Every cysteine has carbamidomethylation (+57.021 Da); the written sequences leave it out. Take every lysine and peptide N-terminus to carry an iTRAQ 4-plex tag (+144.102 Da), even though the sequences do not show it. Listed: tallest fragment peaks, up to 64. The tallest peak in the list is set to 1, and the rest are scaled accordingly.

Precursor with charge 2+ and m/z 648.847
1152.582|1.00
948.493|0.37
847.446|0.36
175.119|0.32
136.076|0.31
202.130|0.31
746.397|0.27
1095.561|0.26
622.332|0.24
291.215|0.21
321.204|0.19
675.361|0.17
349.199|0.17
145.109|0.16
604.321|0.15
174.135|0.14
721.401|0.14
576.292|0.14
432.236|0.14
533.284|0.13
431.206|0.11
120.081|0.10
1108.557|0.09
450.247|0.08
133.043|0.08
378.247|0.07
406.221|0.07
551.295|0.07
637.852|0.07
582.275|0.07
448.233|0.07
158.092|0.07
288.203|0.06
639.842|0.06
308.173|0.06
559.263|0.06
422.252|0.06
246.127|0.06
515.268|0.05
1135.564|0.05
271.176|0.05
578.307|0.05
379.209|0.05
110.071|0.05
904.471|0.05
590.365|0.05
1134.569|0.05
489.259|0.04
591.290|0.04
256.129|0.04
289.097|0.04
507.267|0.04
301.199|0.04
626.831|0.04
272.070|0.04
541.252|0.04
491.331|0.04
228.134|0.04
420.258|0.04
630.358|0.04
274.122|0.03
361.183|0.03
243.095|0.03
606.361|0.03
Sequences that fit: {"GFTTAVQCLR": "near certain, 99%"}
Modified residues: only the fixed ones
Calculated mass: 1295.6778 Da
Intensity explained: 62%
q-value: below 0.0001
Organism: Mus musculus
Order not shown by the fragments: none
Labelled peaks:
1152.582|1.00 <none>
948.493|0.37 <y(8)>
847.446|0.36 <y(7)>
175.119|0.32 <y(1)>
136.076|0.31 <none>
202.130|0.31 <b(1)>
746.397|0.27 <y(6)>
1095.561|0.26 <y(9)>
622.332|0.24 <b(5)>
291.215|0.21 <none>
321.204|0.19 <a(2)>
675.361|0.17 <y(5)>
349.199|0.17 <b(2)>
145.109|0.16 <tag ion>
604.321|0.15 <b(5)-H2O>
174.135|0.14 <a(1)>
721.401|0.14 <b(6)>
576.292|0.14 <y(4)>
432.236|0.14 <b(3)-H2O>
533.284|0.13 <b(4)-H2O>
431.206|0.11 <y(3)-NH3>
120.081|0.10 <imm(F)>
1108.557|0.09 <none>
450.247|0.08 <b(3)>
133.043|0.08 <imm(C(cam))>
378.247|0.07 <none>
406.221|0.07 <none>
551.295|0.07 <b(4)>
637.852|0.07 <none>
582.275|0.07 <none>
448.233|0.07 <y(3)>
158.092|0.07 <y(1)-NH3>
288.203|0.06 <y(2)>
639.842|0.06 <precursor-H2O++>
308.173|0.06 <none>
559.263|0.06 <y(4)-NH3>
422.252|0.06 <a(3)>
246.127|0.06 <int(CL-CO)>
515.268|0.05 <none>
1135.564|0.05 <none>
271.176|0.05 <y(2)-NH3>
578.307|0.05 <none>
379.209|0.05 <none>
110.071|0.05 <none>
904.471|0.05 <none>
590.365|0.05 <none>
1134.569|0.05 <none>
489.259|0.04 <none>
591.290|0.04 <none>
256.129|0.04 <none>
289.097|0.04 <int(QC)>
507.267|0.04 <none>
301.199|0.04 <none>
626.831|0.04 <none>
272.070|0.04 <none>
541.252|0.04 <none>
491.331|0.04 <none>
228.134|0.04 <int(VQ)>
420.258|0.04 <none>
630.358|0.04 <none>
274.122|0.03 <int(CL)>
361.183|0.03 <none>
243.095|0.03 <none>
606.361|0.03 <none>

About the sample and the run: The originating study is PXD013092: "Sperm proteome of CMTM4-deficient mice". The sample was taken from Mus musculus. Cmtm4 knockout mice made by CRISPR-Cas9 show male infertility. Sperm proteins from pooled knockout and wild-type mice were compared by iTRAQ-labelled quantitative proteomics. Experimental condition: material: sperm; itraq mix: Cmtm4 knockout and wild type. Cleaved with trypsin. Note that the instrument was Q Exactive.